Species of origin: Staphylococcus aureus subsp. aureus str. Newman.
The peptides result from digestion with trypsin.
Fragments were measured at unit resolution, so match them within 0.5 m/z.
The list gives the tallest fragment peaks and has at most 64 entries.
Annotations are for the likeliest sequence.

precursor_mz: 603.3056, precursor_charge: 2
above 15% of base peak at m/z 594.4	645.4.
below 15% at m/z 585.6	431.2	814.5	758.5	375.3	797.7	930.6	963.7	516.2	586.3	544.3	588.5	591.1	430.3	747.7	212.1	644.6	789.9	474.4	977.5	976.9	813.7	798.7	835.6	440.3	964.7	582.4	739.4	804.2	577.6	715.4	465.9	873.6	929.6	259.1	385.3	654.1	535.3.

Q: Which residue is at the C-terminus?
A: Lysine, symbol K.

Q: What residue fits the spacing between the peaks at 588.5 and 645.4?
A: A difference of 56.9 is observed; it matches glycine (G), residue mass 57.0.

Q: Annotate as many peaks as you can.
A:
y(2)	212.1
y(3)	375.3
b(4)-H2O	430.3
b(4)-NH3	431.2
y(4)	474.4
b(5)-NH3	544.3
y(5)	588.5
precursor-H2O^2	594.4
y(6)	645.4
y(7)	758.5
b(8)-NH3	814.5
y(9)	930.6

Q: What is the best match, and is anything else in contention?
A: QFGDLGNVYGK[+8.0142], very strong, 99%

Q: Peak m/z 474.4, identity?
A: The ion y(4) gives the peak at m/z 474.4; it corresponds to the last 4 residues (VYGK), charge 1+.

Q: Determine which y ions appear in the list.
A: y2, y3, y4, y5, y6, y7 and y9.